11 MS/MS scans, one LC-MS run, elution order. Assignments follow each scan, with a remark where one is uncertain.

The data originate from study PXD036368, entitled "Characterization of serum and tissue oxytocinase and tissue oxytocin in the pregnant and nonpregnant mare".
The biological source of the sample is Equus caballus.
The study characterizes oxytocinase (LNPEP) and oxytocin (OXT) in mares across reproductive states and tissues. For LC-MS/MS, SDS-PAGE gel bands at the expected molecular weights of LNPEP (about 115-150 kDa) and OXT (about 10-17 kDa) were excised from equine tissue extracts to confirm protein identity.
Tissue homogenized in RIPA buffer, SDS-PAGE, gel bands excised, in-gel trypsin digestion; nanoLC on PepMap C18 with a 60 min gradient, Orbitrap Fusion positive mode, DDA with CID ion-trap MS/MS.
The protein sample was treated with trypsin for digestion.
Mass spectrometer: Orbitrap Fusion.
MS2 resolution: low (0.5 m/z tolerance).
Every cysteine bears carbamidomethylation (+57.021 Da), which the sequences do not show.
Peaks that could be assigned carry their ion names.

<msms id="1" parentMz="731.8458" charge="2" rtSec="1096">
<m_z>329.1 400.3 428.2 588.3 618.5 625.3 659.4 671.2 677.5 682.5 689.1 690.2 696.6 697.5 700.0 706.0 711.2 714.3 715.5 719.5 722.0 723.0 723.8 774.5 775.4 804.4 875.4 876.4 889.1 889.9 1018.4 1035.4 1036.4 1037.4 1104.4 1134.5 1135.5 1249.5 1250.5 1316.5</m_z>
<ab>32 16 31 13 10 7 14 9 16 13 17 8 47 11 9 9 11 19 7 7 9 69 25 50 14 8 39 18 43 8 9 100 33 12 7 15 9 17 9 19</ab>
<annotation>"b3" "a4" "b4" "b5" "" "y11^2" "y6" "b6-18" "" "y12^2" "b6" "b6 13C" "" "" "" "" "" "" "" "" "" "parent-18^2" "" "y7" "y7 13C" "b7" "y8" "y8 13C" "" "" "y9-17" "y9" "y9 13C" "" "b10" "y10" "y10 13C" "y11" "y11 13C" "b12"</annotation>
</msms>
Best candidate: VNDVCTN[Deamidated]GQDLVK
Confidence: secure, 99%
Other possibilities: none in contention
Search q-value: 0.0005; Protein match: Spectrin alpha chain, non-erythrocytic 1 (SPTAN1, A0A3Q2LB26); Position in protein: 1931-1943; Neutral mass: 1461.677 Da; Residues whose order the peaks leave open: G8-D10, L11-V12

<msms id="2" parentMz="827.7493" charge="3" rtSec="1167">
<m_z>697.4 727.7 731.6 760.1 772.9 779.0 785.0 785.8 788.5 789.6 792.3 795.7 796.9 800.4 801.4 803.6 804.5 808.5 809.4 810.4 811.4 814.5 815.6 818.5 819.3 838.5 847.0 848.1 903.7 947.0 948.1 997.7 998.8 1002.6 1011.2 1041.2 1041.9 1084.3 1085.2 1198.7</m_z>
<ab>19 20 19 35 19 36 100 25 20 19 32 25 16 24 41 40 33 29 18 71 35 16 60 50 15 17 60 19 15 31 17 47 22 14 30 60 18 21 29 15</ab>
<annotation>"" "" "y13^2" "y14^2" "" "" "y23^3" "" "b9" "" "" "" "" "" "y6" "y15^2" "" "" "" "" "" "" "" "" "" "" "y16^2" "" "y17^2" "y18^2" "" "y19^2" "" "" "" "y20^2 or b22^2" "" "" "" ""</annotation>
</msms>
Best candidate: AGPSSSTSISSGPGPRPGVQCIPQR as its M+1 isotope
Confidence: probable, 90%
Other possibilities: none in contention
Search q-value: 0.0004; Protein match: E3 ubiquitin-protein ligase HUWE1 (HUWE1, A0A3Q2HWQ7); Position in protein: 522-546; Neutral mass: 2480.226 Da (M+1 peak); Residues whose order the peaks leave open: A1-G2, P3-S6, P13-V19, Q20-R25

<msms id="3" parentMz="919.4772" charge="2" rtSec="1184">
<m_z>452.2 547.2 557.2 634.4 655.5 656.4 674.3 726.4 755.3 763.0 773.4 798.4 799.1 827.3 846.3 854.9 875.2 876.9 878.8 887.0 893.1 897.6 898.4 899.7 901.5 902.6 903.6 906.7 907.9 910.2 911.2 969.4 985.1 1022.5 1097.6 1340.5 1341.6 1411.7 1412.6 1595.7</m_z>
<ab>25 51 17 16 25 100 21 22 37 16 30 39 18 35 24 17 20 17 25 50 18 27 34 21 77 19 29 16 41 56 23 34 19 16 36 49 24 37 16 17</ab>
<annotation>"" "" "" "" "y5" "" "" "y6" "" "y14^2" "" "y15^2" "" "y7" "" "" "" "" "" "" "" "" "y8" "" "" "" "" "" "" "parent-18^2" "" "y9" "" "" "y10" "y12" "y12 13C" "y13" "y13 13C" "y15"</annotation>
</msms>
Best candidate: LQALANEQAATAHELEK as its M+1 isotope
Confidence: secure, 99%
Other possibilities: none in contention
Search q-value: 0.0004; Neutral mass: 1836.940 Da (M+1 peak); Residues whose order the peaks leave open: L1-Q2, N6-E7, H13-K17

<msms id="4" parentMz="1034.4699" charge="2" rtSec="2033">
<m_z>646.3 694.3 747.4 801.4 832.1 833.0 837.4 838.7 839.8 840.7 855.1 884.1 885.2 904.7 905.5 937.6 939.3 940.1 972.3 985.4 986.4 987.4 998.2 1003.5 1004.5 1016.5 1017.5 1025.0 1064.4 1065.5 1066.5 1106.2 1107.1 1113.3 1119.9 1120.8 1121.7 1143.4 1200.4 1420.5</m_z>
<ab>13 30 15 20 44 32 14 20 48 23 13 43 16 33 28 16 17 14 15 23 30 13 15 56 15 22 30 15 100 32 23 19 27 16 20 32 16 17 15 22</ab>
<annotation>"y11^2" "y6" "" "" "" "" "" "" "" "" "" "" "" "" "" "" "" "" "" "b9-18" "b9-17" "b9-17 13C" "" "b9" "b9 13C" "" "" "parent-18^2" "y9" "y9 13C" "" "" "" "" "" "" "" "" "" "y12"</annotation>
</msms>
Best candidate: EAM[Oxidation]SLVENLPCISCASNR as its M+1 isotope
Confidence: uncertain, 60%
Other possibilities: none in contention
Neutral mass: 2066.925 Da (M+1 peak)

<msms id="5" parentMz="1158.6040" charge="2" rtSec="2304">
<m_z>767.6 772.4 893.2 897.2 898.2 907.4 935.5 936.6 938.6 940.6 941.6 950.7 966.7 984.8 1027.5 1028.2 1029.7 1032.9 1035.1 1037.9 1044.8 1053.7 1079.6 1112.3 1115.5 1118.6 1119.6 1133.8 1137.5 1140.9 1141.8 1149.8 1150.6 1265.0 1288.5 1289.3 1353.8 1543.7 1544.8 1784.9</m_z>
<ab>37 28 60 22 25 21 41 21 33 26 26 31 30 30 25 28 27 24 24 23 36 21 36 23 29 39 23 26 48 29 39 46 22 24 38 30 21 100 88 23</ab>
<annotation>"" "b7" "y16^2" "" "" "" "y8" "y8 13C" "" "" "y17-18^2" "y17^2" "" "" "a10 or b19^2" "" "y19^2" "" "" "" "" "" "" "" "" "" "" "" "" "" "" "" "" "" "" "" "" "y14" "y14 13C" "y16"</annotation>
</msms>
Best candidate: CPSADLKPGEILVSVNIPYSR as its M+1 isotope
Confidence: uncertain, 50%
Other possibilities: none in contention
Neutral mass: 2315.193 Da (M+1 peak)

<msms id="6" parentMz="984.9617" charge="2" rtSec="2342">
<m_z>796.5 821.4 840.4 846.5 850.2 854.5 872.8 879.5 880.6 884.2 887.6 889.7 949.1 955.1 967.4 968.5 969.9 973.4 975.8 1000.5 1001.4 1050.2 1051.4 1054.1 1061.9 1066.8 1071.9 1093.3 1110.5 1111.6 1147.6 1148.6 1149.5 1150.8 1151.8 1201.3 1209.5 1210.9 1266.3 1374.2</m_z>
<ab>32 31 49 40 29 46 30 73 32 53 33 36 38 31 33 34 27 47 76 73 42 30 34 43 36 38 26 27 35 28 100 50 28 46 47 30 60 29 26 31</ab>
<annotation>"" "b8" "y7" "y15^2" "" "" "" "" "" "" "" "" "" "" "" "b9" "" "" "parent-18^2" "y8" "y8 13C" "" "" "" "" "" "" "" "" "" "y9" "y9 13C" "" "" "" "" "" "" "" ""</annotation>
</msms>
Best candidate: YISATADVFCLNTYSSR as its M+1 isotope
Confidence: favoured, 70%
Other possibilities: none in contention
Neutral mass: 1967.909 Da (M+1 peak)

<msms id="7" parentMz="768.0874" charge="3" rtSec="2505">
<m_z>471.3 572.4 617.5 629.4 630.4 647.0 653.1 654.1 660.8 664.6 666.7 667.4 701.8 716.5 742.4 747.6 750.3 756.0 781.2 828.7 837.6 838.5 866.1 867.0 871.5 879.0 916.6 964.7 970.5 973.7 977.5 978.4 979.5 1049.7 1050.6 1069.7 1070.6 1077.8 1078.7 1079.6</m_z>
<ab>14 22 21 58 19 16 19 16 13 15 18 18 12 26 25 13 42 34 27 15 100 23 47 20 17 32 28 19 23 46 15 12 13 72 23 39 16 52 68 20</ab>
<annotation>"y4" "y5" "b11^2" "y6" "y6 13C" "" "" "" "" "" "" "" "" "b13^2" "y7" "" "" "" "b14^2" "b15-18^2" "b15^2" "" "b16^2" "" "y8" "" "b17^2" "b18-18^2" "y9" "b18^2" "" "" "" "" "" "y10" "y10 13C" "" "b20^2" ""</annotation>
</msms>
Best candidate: KAVFN[Deamidated]GLNQM[Oxidation]IVVELGTNPLK
Confidence: favoured, 80%
Other possibilities: KAVFNGLN[Deamidated]QM[Oxidation]IVVELGTNPLK, outside chance, 5%
The peaks do not settle the modification site.
Protein match: Decorin (DCN, O46542); Position in protein: 168-188; Neutral mass: 2301.240 Da

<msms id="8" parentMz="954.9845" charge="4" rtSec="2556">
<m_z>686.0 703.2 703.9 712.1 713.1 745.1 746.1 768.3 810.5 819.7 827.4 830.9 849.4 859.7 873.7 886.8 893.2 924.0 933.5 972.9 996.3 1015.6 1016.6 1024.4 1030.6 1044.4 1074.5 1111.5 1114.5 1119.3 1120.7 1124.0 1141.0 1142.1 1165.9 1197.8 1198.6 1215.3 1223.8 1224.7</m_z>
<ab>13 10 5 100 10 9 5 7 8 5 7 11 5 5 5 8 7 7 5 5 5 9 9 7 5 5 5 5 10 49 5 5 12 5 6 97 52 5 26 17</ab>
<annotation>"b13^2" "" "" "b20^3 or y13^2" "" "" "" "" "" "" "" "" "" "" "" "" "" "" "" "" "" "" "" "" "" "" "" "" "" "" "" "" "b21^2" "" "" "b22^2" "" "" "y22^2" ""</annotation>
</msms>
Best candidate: GPDQYKIPAVSDVPTELHVSFLPPSQNSNTLYSSK as its M+1 isotope
Confidence: probable, 90%
Other possibilities: none in contention
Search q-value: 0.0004; Neutral mass: 3815.909 Da (M+1 peak); Residues whose order the peaks leave open: G1-V13, P14-F21, P23-K35

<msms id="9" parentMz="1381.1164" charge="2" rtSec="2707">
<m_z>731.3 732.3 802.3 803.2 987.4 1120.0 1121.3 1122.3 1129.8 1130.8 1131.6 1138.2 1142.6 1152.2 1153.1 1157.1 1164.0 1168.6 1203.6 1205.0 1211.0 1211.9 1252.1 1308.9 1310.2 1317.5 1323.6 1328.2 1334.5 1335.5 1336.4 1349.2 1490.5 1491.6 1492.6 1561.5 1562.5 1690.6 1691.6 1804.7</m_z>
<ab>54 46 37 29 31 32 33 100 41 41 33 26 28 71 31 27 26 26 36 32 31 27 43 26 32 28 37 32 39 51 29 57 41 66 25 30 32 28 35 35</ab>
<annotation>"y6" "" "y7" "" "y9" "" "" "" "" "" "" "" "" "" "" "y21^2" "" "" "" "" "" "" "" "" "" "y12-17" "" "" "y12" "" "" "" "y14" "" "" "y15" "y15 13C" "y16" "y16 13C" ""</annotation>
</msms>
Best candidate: FGQDFNTFLEAGVEM[Oxidation]AGQAPSQEDR as its M+1 isotope
Confidence: probable, 90%
Other possibilities: none in contention
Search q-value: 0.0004; Protein match: Talin 1 (TLN1, A0A9L0T6A2); Position in protein: 1274-1298; Neutral mass: 2760.218 Da (M+1 peak); Residues whose order the peaks leave open: F1-D4, F5-L9, G12-V13, E14-A16, G17-Q18, P20-R25

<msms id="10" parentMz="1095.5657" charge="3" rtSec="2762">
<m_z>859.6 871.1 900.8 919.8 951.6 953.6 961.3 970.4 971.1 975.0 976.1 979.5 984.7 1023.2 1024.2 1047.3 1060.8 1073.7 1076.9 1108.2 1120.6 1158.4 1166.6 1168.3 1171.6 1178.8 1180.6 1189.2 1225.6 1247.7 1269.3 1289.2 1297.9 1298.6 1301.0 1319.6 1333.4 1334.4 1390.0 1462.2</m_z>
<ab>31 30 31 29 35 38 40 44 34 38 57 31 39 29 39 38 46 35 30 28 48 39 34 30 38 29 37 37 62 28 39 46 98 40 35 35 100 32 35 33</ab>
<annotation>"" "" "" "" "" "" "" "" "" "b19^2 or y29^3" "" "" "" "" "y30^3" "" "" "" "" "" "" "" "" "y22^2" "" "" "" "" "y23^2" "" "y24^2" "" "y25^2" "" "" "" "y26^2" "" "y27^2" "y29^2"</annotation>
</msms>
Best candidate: DVFGSIAGSDQLNVISCQGLAPQGRPGISLVK as its M+1 isotope
Confidence: uncertain, 60%
Other possibilities: DVFGSIAGSDQLN[Deamidated]VISCQGLAPQGRPGISLVK, outside chance, 10%; DVFGSIAGSDQ[Deamidated]LNVISCQGLAPQGRPGISLVK, outside chance, 5%
The extra dalton could be deamidation or an isotope peak.
Neutral mass: 3283.675 Da (M+1 peak)

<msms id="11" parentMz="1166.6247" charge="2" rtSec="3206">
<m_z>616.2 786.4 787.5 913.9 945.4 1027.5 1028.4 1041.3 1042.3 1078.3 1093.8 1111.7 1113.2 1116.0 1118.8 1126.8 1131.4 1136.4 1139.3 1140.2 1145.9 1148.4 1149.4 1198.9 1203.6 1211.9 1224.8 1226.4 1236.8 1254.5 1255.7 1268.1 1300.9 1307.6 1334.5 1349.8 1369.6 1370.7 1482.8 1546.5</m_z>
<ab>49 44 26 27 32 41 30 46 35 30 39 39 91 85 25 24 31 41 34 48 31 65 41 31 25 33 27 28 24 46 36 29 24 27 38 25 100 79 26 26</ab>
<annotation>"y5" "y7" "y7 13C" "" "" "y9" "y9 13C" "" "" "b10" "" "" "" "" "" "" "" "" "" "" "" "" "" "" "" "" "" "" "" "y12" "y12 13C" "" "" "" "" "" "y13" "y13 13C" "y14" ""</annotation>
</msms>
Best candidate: FTLEGSTNLN[Deamidated]GGLLQGIEILNK
Confidence: probable, 85%
Other possibilities: none in contention
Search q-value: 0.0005; Protein match: Inter-alpha-trypsin inhibitor heavy chain H1 (ITIH1, A0A9L0S1S1); Position in protein: 361-382; Neutral mass: 2331.235 Da; Residues whose order the peaks leave open: F1-N8, G11-L13, L14-Q15, G16-I17, E18-K22